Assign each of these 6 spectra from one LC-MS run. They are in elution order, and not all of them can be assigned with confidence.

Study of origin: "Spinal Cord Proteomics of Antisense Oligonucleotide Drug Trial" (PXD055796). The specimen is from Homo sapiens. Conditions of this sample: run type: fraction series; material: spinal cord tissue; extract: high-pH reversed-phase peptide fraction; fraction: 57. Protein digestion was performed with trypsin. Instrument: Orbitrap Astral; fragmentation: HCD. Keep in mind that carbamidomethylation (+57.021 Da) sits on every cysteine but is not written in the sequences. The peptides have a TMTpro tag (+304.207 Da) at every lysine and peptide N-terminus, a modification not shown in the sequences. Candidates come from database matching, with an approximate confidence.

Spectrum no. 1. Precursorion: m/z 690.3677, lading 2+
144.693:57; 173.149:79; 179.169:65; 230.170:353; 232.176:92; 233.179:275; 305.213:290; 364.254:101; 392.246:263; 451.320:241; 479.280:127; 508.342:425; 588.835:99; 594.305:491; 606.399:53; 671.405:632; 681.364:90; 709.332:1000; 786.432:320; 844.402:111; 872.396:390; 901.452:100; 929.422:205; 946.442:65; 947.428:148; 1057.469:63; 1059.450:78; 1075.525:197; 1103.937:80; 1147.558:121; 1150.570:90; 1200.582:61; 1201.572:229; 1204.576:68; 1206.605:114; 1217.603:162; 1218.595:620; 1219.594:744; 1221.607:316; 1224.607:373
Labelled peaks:
- 451.320: y1 +K
- 508.342: y2 +G
- 671.405: y3 +Y
- 786.432: y4 +D
- 901.452: y5 +D
- 392.246: b1 +S
- 479.280: b2 +S
- 594.305: b3 +D
- 709.332: b4 +D
- 872.396: b5 +Y
- 929.422: b6 +G
- 364.254: a1
- 844.402: a5
- 681.364: parent-18^2
- 305.213: intact tag
Candidate: SSDDYGK (0.99)
Modified residues: only the fixed ones | Chemical formula: C47[13C]14H96N10[15N]4O21 | Mass error: -1.2 ppm | Organism: Homo sapiens | Cleavage: one end was not made by the enzyme | Residues whose order the peaks leave open: none

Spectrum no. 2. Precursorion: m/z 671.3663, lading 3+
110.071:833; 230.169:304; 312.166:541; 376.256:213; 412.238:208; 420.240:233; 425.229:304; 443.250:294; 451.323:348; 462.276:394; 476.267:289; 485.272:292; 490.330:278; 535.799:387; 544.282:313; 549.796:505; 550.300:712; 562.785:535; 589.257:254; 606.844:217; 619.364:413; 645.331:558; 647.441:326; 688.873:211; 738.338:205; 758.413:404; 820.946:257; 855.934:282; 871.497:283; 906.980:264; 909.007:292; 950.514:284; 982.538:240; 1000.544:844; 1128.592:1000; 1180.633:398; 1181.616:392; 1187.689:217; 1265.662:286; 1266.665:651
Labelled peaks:
- 544.282: y5
- 645.331: y6 +T
- 758.413: y7 +I
- 871.497: y8 +I
- 1000.544: y9 +E
- 1128.592: y11 +GA
- 1265.662: y12 +H
- 376.256: b1 +A
- 312.166: y3-17
- 982.538: y9-18
- 110.071: imm. H
- 1266.665: y12 iso1
Candidate: ARVDHGAEIITQSPGR at M+1 (0.90)
Modified residues: only the fixed ones | Chemical formula: C79[13C]7H144N26[15N]2O27 | Organism: Homo sapiens | Residues whose order the peaks leave open: R2-D4, G6-A7, Q12-R16

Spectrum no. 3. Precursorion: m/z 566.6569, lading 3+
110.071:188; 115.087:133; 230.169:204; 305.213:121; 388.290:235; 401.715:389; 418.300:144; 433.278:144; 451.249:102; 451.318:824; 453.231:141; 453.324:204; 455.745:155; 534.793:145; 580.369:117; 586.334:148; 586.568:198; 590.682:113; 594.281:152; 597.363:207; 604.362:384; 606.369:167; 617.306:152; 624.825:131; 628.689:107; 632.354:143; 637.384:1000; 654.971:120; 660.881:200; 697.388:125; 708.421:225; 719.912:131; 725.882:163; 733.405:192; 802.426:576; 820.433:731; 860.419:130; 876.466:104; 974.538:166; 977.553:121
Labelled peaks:
- 451.318: y1 +K
- 580.369: y2 +E
- 637.384: y3 +G
- 708.421: y4 +A
- 418.300: b1 +I
- 604.362: b3 +GE
- 733.405: b4 +E
- 820.433: b5 +S
- 802.426: b5-18
- 305.213: intact tag
Candidate: IGEESVAAGEK (0.99)
Modified residues: only the fixed ones | Chemical formula: C61[13C]14H126N14[15N]4O25 | Mass error: -0.2 ppm | Organism: Homo sapiens | Cleavage: one end was not made by the enzyme | Residues whose order the peaks leave open: G2-E3, V6-A7

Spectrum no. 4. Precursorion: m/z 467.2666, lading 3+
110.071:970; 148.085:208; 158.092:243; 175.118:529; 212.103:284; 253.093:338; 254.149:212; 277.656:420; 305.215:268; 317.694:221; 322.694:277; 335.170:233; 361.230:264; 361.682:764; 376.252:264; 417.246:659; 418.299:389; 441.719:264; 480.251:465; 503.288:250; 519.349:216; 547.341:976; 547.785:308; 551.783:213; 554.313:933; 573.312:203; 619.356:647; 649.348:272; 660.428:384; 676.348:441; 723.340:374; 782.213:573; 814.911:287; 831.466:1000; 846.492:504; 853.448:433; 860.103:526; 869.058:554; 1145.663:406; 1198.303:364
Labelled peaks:
- 175.118: y1 +R
- 417.246: y3 +IE
- 277.656: y4^2 +H
- 335.170: y5^2 +D
- 853.448: y7 +LA
- 418.299: b1 +L
- 547.341: b2 +E
- 660.428: b3 +L
- 846.492: b5 +AD
- 158.092: y1-17
- 723.340: y6-17
- 361.682: y6-18^2
- 519.349: a2
- 253.093: int(DH)
- 110.071: imm. H
- 305.215: intact tag
Candidate: LELADHIER (0.99)
Modified residues: only the fixed ones | Chemical formula: C55[13C]7H103N15[15N]2O19 | Mass error: -0.9 ppm | Organism: Homo sapiens | Cleavage: one end was not made by the enzyme | Residues whose order the peaks leave open: I7-E8

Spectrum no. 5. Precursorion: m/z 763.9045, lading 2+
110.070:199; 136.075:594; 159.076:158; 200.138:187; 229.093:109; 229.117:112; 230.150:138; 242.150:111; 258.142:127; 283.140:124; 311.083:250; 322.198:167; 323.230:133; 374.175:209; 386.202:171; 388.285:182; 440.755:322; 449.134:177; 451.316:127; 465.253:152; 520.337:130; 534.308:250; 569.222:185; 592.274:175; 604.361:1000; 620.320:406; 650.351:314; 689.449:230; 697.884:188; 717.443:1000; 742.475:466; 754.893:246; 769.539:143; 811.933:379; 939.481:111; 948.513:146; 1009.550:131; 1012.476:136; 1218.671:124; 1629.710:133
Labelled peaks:
- 604.361: b3 +AID
- 717.443: b4 +I
- 1009.550: b6 +YE
- 1218.671: b8-18
- 689.449: a4
- 754.893: parent-18^2
- 258.142: int(VGT)
- 386.202: int(QVGT)
- 136.075: imm. Y
Candidate: AIDIYEQVGTN (0.25)

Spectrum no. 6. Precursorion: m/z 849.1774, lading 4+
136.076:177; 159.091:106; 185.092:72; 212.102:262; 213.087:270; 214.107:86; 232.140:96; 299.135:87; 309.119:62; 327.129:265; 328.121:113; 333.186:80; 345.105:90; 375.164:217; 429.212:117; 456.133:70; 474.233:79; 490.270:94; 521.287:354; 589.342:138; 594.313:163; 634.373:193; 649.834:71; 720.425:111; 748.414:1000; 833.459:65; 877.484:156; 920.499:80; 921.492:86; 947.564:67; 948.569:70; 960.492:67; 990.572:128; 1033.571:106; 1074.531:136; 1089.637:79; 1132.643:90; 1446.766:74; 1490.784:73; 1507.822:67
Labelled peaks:
- 232.140: y2 +GR
- 333.186: y3 +T
- 521.287: b2 +TD
- 634.373: b3 +L
- 748.414: b4 +N
- 960.492: b6 +PD
- 1074.531: b7 +N
- 327.129: int(NPD)
- 345.105: int(GGDD)
- 136.076: imm. Y
Candidate: TDLNPDNLQGGDDLDPN(deam)YVLSSRVRTGR at M+1 (0.55); else TDLNPDNLQ(deam)GGDDLDPNYVLSSRVRTGR at M+1 (0.25); else TDLNPDNLQGGDDLDPNYVLSSRVRTGR at M+2 (0.10)
The extra dalton could be deamidation or an isotope peak.
Organism: Homo sapiens